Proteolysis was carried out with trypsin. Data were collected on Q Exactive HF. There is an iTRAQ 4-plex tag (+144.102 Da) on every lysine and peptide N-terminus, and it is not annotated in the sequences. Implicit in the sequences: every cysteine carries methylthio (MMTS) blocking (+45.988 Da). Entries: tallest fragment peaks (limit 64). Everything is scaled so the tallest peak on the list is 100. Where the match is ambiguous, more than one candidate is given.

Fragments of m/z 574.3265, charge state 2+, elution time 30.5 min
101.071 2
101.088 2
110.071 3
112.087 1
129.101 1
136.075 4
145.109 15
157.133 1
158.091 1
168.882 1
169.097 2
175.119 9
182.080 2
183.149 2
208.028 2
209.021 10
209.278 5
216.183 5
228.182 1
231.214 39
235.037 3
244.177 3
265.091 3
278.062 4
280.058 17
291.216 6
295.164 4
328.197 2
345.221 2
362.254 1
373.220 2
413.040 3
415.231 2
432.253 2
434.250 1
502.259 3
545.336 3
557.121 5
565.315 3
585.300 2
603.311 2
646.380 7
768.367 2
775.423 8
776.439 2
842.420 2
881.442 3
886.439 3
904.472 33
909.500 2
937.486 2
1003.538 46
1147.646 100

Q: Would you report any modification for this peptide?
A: No, nothing to report.

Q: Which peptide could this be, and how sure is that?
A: VEETLSGLR
Estimated confidence: almost certain, 99%

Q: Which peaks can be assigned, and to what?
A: {"112.087": "immonium R-NH3", "145.109": "whole tag", "158.091": "y1-NH3", "175.119": "y1", "216.183": "a1", "244.177": "b1", "328.197": "y3-NH3", "345.221": "y3", "373.220": "b2", "415.231": "y4-NH3", "432.253": "y4", "502.259": "b3", "545.336": "y5", "565.315": "parent-H2O²⁺", "585.300": "b4-H2O", "603.311": "b4", "646.380": "y6", "775.423": "y7", "842.420": "b7-H2O", "886.439": "y8-H2O", "904.472": "y8"}

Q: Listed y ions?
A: y1, y3, y4, y5, y6, y7 and y8.

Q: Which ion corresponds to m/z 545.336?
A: At m/z 545.336 the ion is y5, which denotes the last 5 residues (LSGLR), charge 1+.

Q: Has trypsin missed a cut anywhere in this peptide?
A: No missed sites.

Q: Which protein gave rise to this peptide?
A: Glutathione S-transferase (TRITD_4Av1G255460, A0A9R0W5G1, Triticum turgidum), residues 134 to 142 (other genes whose proteins hold it: 3).